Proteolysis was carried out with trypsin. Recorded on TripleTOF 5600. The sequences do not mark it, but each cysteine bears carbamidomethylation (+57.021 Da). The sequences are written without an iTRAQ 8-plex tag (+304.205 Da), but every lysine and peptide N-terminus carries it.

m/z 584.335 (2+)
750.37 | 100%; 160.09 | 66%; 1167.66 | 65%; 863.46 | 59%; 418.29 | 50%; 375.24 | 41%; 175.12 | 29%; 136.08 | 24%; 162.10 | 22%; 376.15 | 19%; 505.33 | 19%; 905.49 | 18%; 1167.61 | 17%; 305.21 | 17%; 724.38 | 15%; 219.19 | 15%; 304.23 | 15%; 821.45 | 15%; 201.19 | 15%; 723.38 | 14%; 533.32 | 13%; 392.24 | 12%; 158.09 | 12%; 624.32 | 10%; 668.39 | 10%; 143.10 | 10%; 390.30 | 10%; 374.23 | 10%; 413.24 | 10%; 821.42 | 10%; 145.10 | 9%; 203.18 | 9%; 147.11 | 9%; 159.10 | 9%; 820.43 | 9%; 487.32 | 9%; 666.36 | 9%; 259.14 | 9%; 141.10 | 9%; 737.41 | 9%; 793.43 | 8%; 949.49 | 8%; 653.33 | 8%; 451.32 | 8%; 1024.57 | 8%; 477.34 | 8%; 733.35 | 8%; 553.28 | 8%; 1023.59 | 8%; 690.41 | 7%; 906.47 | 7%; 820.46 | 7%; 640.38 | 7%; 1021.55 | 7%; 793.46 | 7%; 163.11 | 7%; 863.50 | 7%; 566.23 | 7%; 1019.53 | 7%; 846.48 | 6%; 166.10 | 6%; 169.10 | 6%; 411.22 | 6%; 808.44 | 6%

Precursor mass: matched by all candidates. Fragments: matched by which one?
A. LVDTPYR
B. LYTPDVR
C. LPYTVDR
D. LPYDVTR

D, sequence LPYDVTR.

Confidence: fairly high, 90%
Peak labels: immonium Y at 136.08; y1 at 175.12; y2-NH3 at 259.14; cleaved tag at 305.21; y3 at 375.24; int. PYD at 376.15; a1 at 390.30; b1 at 418.29; y5 at 653.33; y6-NH3 at 733.35; y6 at 750.37; b4 at 793.43